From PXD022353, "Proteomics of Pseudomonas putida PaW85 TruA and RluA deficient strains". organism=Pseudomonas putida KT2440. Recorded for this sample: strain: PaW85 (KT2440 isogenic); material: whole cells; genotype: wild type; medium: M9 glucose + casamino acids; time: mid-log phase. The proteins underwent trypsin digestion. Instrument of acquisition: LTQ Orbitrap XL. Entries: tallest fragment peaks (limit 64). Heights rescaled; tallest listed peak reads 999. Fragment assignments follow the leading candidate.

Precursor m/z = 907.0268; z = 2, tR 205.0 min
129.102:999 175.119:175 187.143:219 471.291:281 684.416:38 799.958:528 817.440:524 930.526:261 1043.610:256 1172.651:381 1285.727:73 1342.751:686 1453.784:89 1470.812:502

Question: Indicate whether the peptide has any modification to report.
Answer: Negative.

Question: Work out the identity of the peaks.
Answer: 175.119 -> y1 +R, 817.440 -> y7, 930.526 -> y8 +L, 1043.610 -> y9 +L, 1172.651 -> y10 +E, 1285.727 -> y11 +L, 1342.751 -> y12 +G, 1470.812 -> y13 +Q, 799.958 -> y14^2 +K, 471.291 -> b4, 1453.784 -> y13-NH3, 187.143 -> a2

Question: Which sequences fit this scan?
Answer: TLKQGLELLGLETLER
Match probability: 99%